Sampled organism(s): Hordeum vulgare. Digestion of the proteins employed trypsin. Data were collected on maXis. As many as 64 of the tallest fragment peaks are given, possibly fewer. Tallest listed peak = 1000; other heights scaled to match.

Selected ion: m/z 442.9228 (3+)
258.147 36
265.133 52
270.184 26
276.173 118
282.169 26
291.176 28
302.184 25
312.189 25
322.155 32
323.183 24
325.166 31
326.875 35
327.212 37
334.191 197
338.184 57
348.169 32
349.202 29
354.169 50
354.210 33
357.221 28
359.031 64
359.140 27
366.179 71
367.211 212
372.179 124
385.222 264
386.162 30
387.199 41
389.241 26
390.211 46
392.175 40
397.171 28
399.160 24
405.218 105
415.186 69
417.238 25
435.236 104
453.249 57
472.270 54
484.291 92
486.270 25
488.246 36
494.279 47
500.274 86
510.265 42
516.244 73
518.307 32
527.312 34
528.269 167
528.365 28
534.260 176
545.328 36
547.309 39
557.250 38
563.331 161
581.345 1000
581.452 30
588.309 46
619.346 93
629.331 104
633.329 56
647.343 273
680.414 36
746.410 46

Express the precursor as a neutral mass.
1325.747 Da, i.e. (m/z − 1.00728) × 3.

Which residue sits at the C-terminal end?
Lysine [K].

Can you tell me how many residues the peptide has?
Its length is 11 residues.

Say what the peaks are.
y3 385.222, y4 484.291, y5 581.345, y5++ 291.176, y6 680.414, b2 276.173, b3 405.218, b4 534.260, b5 647.343, b6 746.410, y3-H2O 367.211, y5-H2O 563.331, y5-H2O++ 282.169, b4-H2O 516.244, b5-H2O 629.331, a5 619.346, int. KE 258.147, int. PVH 334.191, int. VHT 338.184, int. EEI-H2O 354.169, int. EEI 372.179, int. PVHT 435.236, int. KEEI 500.274

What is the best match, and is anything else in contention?
FKEEIVPVHTK
Confidence: 0.99
Other candidates: none in contention